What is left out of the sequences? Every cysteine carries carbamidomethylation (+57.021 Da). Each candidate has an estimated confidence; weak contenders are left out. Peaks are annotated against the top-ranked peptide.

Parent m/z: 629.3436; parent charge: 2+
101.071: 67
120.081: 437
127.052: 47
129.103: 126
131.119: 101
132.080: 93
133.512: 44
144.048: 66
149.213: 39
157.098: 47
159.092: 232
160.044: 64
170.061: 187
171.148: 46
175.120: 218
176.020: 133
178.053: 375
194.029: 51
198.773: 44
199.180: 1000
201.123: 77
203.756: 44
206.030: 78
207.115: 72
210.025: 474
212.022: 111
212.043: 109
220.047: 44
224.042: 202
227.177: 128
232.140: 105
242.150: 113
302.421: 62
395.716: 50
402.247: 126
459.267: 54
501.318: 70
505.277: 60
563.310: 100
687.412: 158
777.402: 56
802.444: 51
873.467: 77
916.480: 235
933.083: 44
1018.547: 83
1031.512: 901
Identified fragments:
175.120 → y1+ +R
232.140 → y2+ +G
402.247 → y4+ +AV
501.318 → y5+ +V
687.412 → y7+ +SV
802.444 → y8+ +D
916.480 → y10+ +GG
1031.512 → y11+ +D
227.177 → b2+ +LI
199.180 → a2+
129.103 → int. VG-CO
157.098 → int. VG
Peptide call: LIDGGDSVVAVGR (confidence 99%)
Elemental formula: C53H92N16O19; Calculated monoisotopic mass: 1256.6725 Da; Share of listed intensity explained: 45%; Bond coverage: 8 of 12; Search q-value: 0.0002; Observed mass: 1256.673 Da; Stretches of unproven order: S7-V8, A10-V11

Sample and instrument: The proteins underwent trypsin digestion. Spectrometer: Orbitrap Fusion. Where isotope peaks gave a fragment's charge, it was converted to its singly charged m/z.